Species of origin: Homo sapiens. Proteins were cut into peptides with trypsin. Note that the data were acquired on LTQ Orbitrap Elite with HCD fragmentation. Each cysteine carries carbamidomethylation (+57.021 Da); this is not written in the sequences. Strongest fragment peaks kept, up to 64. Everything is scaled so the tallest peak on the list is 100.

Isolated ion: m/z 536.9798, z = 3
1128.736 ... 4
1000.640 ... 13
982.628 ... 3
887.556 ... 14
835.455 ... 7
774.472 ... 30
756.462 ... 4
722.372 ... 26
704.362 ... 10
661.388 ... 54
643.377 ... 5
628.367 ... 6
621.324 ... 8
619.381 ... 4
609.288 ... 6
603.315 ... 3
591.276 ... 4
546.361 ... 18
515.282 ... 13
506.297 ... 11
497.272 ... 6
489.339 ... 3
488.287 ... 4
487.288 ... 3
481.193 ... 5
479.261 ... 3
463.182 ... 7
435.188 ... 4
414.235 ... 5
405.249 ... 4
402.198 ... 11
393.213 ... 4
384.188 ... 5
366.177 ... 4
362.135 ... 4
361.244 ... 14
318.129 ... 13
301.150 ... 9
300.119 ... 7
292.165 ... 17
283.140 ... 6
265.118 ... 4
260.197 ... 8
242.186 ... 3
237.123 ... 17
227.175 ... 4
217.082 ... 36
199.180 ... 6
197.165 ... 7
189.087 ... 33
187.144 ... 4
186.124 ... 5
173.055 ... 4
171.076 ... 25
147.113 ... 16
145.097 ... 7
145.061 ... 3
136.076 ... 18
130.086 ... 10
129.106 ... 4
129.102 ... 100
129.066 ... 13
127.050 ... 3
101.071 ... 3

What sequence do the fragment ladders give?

From precursor m/z 536.9798 and charge 3+, the neutral mass comes to 1607.918 Da.

y-ion series, C-terminus onward, starting at 19.018 (water plus a proton):
y1 147.113: +128.095 = K
y2 260.197: +113.084 = L/I
y3 361.244: +101.047 = T
y4 489.339: +128.095 = K
y5 546.361: +57.022 = G
y6 661.388: +115.027 = maybe D
y7 774.472: +113.084 = L/I
y8 887.556: +113.084 = L/I
y9 1000.640: +113.084 = L/I
y10 1128.736: +128.096 = K
End of the y ladder to MH+: 480.19 = an unread stretch

b-ion ladder, read starting at the N-terminus, from a single proton (1.007):
b2 217.082: +216.075 = perhaps D + T, or E + S (order unknown)
b3 318.129: +101.047 = T
b4 481.193: +163.064 = Y
b5 609.288: +128.095 = K
b6 722.372: +113.084 = L/I
b7 835.455: +113.083 = L/I

These singly charged ions give only part of the sequence: [gap 216.075]TYKLLL[gap 115.027]GKTLK. Each L may be isoleucine.

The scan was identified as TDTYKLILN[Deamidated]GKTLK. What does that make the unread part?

216.075 Da is TD, whose residues add up to 216.075.
115.027 Da is N[Deamidated], whose residues add up to 115.027.
The whole peptide comes to 1607.913 Da, against 1607.918 measured.

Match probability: 99%
Peak assignments: y1-H2O = 129.102, y1-NH3 = 130.086, immonium Y = 136.076, N[Deamidated]G-CO internal = 145.061, y1 = 147.113, N[Deamidated]G internal = 173.055, GK internal = 186.124, a2 = 189.087, LI-CO internal = 199.180, b2 = 217.082, LI internal = 227.175, TY-CO internal = 237.123, y2-H2O = 242.186, y2 = 260.197, TY internal = 265.118, YK internal = 292.165, b3-H2O = 300.119, N[Deamidated]GK internal = 301.150, b3 = 318.129, y3 = 361.244, TYK internal = 393.213, N[Deamidated]GKT internal = 402.198, YKL internal = 405.249, LN[Deamidated]GK internal = 414.235, b4-H2O = 463.182, b4 = 481.193, y4 = 489.339, TYKL internal = 506.297, y5 = 546.361, b5-H2O = 591.276, b5 = 609.288, y6-H2O = 643.377, y6 = 661.388, b6-H2O = 704.362, b6 = 722.372, y7-H2O = 756.462, y7 = 774.472, b7 = 835.455, y8 = 887.556, y9-H2O = 982.628, y9 = 1000.640, y10 = 1128.736